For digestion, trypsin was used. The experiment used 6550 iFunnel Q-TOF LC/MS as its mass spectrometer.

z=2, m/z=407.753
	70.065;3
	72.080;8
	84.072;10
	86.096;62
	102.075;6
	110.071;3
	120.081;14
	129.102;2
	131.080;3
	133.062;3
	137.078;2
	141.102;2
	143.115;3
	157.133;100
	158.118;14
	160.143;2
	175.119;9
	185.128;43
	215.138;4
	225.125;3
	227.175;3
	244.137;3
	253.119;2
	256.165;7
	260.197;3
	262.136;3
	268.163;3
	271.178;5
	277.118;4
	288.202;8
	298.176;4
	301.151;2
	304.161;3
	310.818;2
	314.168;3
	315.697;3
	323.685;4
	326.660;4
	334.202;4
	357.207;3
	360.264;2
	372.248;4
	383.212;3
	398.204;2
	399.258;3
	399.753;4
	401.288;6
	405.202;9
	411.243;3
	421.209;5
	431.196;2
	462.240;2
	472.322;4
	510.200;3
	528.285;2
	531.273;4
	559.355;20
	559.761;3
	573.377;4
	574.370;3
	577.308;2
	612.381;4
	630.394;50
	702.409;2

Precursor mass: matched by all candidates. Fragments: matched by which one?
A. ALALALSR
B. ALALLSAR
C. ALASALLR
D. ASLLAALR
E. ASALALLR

Candidate C.

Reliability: 90%
Interpreted peaks: immonium L/I at 86.096, a(2) at 157.133, y(1) at 175.119, b(2) at 185.128, int. LL at 227.175, b(3) at 256.165, y(2)-NH3 at 271.178, y(2) at 288.202, y(6)++ at 315.697, y(7)++ at 372.248, y(3) at 401.288, y(4) at 472.322, y(5) at 559.355, y(6)-H2O at 612.381, y(6) at 630.394